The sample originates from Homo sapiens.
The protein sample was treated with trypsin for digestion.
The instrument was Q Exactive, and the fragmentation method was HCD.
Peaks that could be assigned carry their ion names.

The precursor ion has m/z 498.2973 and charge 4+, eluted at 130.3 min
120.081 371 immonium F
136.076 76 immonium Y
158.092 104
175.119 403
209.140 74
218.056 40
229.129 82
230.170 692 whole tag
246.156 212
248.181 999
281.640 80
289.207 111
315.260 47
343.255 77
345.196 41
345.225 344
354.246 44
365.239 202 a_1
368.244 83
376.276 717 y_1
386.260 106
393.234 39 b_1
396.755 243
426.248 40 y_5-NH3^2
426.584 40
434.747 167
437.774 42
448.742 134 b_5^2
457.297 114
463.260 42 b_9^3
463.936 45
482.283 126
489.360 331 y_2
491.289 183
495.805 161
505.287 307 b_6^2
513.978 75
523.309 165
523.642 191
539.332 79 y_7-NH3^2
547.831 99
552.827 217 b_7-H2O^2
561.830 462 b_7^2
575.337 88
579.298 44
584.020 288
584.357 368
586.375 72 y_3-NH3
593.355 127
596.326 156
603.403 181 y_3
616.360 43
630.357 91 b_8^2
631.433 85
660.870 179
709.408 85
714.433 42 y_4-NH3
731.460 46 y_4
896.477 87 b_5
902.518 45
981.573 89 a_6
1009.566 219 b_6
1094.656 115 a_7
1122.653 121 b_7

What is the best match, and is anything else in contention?
(+229.16)-YREFAILHQNLK(+229.16)
Est. probability: 0.99
Close rivals: -

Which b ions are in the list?
b1, b5, b6, b7, b8 and b9.

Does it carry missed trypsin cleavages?
1 altogether: after R2.

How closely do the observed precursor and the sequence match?
Since the calculated m/z is 498.2964, the error works out to +1.8 ppm.

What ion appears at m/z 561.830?
The identity of the m/z 561.830 peak is b_7^2: the first 7 residues (YREFAIL), charge 2+.